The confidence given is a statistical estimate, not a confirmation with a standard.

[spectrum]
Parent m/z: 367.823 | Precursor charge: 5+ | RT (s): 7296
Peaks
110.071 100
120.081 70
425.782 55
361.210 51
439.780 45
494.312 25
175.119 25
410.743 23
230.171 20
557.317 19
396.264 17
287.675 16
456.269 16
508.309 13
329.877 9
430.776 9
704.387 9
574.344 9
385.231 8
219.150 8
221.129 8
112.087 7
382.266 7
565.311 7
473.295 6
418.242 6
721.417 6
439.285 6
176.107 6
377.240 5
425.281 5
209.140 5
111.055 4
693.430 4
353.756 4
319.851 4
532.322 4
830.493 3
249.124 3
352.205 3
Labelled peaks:
110.071	H immonium
112.087	R-17 immonium
120.081	F immonium
175.119	y1
221.129	int. FT-28
230.171	intact tag
249.124	int. FT
287.675	y5^2
319.851	y8^3
352.205	y6-18^2
361.210	y6^2
377.240	b1
385.231	y3-17
396.264	b3^2
410.743	y7^2
430.776	b4-18^2
439.780	b4^2
456.269	y4-17
473.295	y4
508.309	b5^2
557.317	y5-17
574.344	y5
704.387	y6-17
721.417	y6
Top candidate: [TMT6plex]-FK[TMT6plex]GSHVFTAARR (secure)
Molecular formula: C78[13C]8H137N23[15N]2O19
Cleavages seen: 8 of 11
Taxon: Mus musculus
Neutral mass: 1834.079 Da
Stretches of unproven order: K2-G3, A9-R11

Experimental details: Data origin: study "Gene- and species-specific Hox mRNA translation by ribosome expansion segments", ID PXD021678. The biological material was derived from Mus musculus. Sample conditions: strain: C3H/10T1/2; material: cell lysate; extract: 4xS1m aptamer RNA pulldown, RNase A eluate. Enzymatic digestion was performed using trypsin. MS instrument: LTQ Orbitrap Elite | fragmentation: HCD.